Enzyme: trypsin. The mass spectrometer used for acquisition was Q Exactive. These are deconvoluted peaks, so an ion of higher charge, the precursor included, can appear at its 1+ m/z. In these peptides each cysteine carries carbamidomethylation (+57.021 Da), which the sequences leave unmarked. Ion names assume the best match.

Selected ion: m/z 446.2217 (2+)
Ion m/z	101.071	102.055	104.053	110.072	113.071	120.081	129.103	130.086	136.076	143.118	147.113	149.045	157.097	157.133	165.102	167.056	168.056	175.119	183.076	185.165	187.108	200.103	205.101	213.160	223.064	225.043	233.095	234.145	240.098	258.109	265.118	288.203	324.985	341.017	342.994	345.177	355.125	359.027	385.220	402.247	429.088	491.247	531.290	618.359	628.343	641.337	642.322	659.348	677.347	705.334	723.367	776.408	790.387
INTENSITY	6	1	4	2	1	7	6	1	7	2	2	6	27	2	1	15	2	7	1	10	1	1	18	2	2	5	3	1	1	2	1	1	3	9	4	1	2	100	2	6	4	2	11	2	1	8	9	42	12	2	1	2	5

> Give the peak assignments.
m/z 175.12: y1 +R
m/z 288.20: y2 +L
m/z 402.25: y3 +N
m/z 531.29: y4 +E
m/z 659.35: y5 +Q
m/z 790.39: y6 +M
m/z 233.10: b2 +TM
m/z 385.22: y3-17
m/z 641.34: y5-18
m/z 642.32: y5-17
m/z 205.10: a2
m/z 101.07: immonium Q
m/z 102.06: immonium E
m/z 104.05: immonium M

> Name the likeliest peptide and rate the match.
1) TMQENLR - almost certain

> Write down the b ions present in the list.
b2.